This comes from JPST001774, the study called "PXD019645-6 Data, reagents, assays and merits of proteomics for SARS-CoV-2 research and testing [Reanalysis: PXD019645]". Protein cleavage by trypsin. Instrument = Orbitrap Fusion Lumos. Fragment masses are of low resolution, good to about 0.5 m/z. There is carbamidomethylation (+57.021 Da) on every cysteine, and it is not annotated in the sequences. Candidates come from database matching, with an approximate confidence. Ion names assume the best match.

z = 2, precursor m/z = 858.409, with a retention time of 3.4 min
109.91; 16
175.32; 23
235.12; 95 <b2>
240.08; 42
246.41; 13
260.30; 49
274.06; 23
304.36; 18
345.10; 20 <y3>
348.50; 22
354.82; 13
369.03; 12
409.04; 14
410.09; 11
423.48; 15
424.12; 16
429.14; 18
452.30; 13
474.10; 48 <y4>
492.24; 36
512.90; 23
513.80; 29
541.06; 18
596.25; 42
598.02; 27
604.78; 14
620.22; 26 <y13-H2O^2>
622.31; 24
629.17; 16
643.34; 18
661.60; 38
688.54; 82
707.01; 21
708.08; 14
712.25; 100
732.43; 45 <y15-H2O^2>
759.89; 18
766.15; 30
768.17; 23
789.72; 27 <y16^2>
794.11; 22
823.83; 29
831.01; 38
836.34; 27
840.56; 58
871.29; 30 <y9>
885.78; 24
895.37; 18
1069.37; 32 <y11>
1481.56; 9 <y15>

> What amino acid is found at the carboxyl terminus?
Arginine, written R.

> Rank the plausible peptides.
* HPSHSTTPAGPGDEVAR - near certain

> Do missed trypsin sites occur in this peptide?
No, none.